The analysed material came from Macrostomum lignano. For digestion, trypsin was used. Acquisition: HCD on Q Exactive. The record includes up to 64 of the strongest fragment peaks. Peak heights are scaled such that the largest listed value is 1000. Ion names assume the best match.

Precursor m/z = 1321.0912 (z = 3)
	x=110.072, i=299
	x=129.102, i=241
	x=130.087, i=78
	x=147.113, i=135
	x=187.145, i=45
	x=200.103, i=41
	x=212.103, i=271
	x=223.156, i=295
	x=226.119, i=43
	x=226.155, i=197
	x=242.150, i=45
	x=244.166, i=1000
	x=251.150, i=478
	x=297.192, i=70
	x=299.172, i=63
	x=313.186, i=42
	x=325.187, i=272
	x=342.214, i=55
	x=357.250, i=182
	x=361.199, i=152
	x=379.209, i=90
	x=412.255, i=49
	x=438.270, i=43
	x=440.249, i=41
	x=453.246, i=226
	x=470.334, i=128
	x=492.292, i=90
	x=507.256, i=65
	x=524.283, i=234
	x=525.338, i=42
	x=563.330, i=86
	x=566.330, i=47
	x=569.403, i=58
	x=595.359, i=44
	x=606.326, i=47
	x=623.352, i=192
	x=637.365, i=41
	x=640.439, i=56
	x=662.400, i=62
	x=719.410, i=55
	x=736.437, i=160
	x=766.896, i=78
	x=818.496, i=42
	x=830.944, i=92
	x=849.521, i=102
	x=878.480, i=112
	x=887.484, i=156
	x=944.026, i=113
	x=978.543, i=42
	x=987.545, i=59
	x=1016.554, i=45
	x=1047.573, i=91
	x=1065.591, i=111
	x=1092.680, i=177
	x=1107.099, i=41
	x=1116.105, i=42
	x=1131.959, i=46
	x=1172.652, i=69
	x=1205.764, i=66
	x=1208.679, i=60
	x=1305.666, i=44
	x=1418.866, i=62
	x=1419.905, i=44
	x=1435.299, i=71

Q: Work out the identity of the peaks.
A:
ion	m/z
y_1 +K	147.113
y_2 +P	244.166
y_3 +L	357.250
y_4 +L	470.334
y_5 +V	569.403
y_6 +A	640.439
y_10	1092.680
y_11 +L	1205.764
y_14 +GGV	1418.866
b_2 +HL	251.150
b_3 +Q	379.209
b_4 +L	492.292
b_5 +A	563.330
b_6 +V	662.400
b_7 +R	818.496
b_9 +ND	1047.573
b_9 2+	524.283
b_11 +EE	1305.666
b_13 2+ +LN	766.896
b_14 2+ +K	830.944
b_15 2+ +L	887.484
b_16 2+ +L	944.026
b_17 2+ +S	987.545
b_19 2+ +GV	1065.591
b_20 2+ +T	1116.105
b_21 2+ +I	1172.652
b_27 2+	1435.299
y_1-H2O	129.102
y_1-NH3	130.087
y_2-H2O	226.155
b_3-H2O	361.199
b_15-H2O 2+	878.480
b_17-H2O 2+	978.543
b_20-H2O 2+	1107.099
a_2	223.156
int. AQ	200.103
int. PN	212.103
int. LQ	242.150
int. QAV	299.172
int. QLA	313.186
int. LPN	325.187
int. QLAV	412.255
int. LPNI	438.270
int. PNIQ	453.246
int. PNIQAV	623.352
imm H	110.072

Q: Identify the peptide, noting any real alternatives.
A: HLQLAVRNDEELNKLLSGVTIAQGGVLPNIQAVLLPK
Match confidence: secure

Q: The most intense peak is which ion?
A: The ion observed at m/z 244.166 is y_2. It represents the last 2 residues (PK), charge 1+.

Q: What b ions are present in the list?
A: b2, b3, b4, b5, b6, b7, b9, b11, b13, b14, b15, b16, b17, b19, b20, b21 and b27.

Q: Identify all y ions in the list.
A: y1, y2, y3, y4, y5, y6, y10, y11 and y14.